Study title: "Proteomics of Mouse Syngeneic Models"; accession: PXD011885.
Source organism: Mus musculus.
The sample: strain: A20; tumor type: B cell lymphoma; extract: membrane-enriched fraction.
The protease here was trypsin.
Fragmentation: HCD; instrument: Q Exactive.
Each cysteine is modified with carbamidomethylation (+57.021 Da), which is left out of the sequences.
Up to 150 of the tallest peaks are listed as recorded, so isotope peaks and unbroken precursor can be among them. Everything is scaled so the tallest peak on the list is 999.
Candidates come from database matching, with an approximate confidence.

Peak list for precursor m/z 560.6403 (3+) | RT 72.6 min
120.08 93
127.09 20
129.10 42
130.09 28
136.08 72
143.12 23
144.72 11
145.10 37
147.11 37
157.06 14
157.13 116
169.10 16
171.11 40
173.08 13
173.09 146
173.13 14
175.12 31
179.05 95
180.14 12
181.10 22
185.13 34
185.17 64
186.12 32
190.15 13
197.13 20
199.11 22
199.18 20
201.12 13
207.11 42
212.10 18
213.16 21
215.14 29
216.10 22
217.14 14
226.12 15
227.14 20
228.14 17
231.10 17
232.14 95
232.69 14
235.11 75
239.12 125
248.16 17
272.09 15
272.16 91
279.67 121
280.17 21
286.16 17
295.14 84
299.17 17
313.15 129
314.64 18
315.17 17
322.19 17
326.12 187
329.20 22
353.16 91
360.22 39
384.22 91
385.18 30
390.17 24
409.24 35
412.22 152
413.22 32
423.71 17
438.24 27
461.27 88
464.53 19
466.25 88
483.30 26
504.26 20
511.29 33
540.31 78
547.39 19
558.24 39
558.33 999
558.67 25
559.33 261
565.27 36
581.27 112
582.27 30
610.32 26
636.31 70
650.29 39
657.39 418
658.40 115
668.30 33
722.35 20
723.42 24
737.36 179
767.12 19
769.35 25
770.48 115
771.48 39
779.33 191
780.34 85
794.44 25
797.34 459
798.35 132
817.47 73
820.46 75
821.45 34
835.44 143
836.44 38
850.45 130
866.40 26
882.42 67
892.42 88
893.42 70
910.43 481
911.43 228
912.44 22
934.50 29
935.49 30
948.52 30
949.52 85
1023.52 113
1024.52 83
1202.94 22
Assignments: 129.10 y1-H2O+, 130.09 y1-NH3+, 147.11 y1+, 171.11 internal-PT-CO, 181.10 internal-PT-H2O, 185.17 internal-IV-CO, 197.13 internal-VP, 199.11 internal-PT, 213.16 internal-IV, 216.10 internal-TN, 228.14 internal-NL, 239.12 b2+, 279.67 y5++, 280.17 y5++ iso1, 295.14 internal-PTN-H2O, 313.15 internal-PTN, 315.17 internal-TNV, 329.20 y6++, 353.16 b3+, 360.22 y3+, 390.17 b7-H2O++, 412.22 internal-VPTN, 413.22 internal-VPTN iso1, 461.27 y4+, 466.25 b4+, 540.31 y5-H2O+, 558.33 y5+, 559.33 y5+ iso1, 581.27 b5+, 582.27 b5+ iso1, 610.32 b11++, 650.29 b6-H2O+, 657.39 y6+, 658.40 y6+ iso1, 668.30 b6+, 769.35 a7+, 770.48 y7+, 771.48 y7+ iso1, 779.33 b7-H2O+, 780.34 b7-H2O+ iso1, 797.34 b7+, 798.35 b7+ iso1, 892.42 b8-H2O+, 910.43 b8+, 911.43 b8+ iso1, 912.44 b8+ iso2, 1023.52 b9+, 1024.52 b9+ iso1
Best candidate: THNLDSELIVPTNVK (confidence 0.99)
Calculated mass: 1678.8890 Da
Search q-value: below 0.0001
Protein's organism: Mus musculus
Precursor neutral mass: 1678.899 Da